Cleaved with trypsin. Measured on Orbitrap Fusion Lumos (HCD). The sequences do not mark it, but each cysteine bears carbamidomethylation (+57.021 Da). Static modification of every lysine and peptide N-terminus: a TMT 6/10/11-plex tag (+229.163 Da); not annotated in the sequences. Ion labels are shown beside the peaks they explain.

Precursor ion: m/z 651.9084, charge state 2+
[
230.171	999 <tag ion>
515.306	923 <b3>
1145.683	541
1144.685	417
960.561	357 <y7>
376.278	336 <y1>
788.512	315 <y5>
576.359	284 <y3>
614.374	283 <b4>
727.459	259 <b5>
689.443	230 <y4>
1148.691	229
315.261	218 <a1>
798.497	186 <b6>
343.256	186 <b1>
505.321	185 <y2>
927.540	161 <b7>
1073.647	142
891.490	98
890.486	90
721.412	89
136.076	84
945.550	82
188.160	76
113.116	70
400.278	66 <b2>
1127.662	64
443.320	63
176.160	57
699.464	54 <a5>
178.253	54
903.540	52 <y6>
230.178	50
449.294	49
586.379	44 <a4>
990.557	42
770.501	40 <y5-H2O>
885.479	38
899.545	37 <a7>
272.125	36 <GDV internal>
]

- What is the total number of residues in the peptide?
  Its length is 8 residues.

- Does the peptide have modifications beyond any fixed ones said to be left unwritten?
  None.

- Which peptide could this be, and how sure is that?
  IGDVLAEK
Certainty: almost certain
Other candidates: none